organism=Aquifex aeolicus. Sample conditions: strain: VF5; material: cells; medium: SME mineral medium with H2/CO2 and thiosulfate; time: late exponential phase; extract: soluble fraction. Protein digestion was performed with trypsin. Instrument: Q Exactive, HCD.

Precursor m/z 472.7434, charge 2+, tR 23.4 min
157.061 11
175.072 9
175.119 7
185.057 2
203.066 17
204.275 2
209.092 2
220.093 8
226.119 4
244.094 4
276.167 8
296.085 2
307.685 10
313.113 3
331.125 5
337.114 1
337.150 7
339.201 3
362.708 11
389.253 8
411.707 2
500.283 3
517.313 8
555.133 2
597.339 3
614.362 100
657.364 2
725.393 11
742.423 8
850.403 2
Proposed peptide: SDQPQLTR
Confidence: 0.99
Close rivals: none
PTMs: none; Elemental formula: C38H65N13O15; Precursor mass error: -0.1 ppm; Explained intensity: 85%; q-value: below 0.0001; Taxon: Aquifex aeolicus; Precursor neutral mass: 943.472 Da
Peaks accounted for:
175.119: y1 +R
276.167: y2 +T
389.253: y3 +L
517.313: y4 +Q
614.362: y5 +P
307.685: y5(2+)
742.423: y6 +Q
203.066: b2 +SD
331.125: b3 +Q
500.283: y4-NH3
597.339: y5-NH3
725.393: y6-NH3
362.708: y6-H2O(2+)
185.057: b2-H2O
313.113: b3-H2O
175.072: a2
226.119: int. QP
244.094: int. DQ
339.201: int. PQL